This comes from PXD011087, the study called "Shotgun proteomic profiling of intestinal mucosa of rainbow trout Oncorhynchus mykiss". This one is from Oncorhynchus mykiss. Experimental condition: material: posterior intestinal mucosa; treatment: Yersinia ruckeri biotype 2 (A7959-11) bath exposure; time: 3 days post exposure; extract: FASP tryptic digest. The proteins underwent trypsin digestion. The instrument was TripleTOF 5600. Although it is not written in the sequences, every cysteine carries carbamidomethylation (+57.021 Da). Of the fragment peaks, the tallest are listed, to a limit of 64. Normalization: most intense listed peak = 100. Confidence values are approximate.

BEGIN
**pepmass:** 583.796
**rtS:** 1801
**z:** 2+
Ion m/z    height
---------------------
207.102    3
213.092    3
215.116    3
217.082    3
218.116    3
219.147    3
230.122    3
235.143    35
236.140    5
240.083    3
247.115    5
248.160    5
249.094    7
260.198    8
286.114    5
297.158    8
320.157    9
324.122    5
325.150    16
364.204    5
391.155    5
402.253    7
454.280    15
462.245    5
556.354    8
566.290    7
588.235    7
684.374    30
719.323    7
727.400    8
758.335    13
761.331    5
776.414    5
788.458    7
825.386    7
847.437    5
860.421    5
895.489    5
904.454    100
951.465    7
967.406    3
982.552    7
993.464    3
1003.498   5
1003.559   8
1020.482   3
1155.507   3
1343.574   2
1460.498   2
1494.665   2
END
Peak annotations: 260.198 y2, 454.280 y4, 684.374 y6, 847.437 y7, 904.454 y8, 320.157 b3, 1020.482 b9, 566.290 y5-NH3, 235.143 a2
Call: YVGYTEHGLK
Estimated confidence: very high
Modifications: none | Formula: C54H79N13O16 | Backbone bonds with an ion: 6 of 9 | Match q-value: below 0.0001 | Order not fixed by the main ion series: Y1-V2, T5-E6, H7-G8